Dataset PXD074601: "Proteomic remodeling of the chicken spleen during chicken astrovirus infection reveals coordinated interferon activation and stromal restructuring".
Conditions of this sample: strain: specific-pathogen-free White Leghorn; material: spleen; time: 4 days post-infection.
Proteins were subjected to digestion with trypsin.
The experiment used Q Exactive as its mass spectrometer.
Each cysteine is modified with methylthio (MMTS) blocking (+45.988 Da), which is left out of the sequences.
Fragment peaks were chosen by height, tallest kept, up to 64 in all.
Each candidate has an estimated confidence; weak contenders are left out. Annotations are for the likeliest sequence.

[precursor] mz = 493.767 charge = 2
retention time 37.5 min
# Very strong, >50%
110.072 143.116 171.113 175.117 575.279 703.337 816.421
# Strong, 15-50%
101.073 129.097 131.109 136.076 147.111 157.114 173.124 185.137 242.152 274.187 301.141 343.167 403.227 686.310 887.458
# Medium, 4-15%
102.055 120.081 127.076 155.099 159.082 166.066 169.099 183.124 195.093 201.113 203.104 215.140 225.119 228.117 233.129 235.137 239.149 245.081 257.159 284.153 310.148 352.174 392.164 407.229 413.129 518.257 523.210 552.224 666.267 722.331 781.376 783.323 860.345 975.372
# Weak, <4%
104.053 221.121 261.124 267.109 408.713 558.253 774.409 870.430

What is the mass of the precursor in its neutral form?
985.519 Da, calculated as (m/z − 1.00728) × 2.

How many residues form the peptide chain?
Peptide length = 9 residues.

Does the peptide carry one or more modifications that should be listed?
No modifications to list.

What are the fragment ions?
[(175.117, "y1"), (274.187, "y2"), (403.227, "y3"), (518.257, "y4"), (575.279, "y5"), (703.337, "y6"), (352.174, "y6^2"), (816.421, "y7"), (408.713, "y7^2"), (887.458, "y8"), (171.113, "b2"), (257.159, "y2-NH3"), (558.253, "y5-NH3"), (686.310, "y6-NH3"), (343.167, "y6-H2O^2"), (870.430, "y8-NH3"), (143.116, "a2"), (242.152, "internal LQ"), (102.055, "immonium E")]

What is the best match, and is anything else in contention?
VALQGDEVR, high, 99%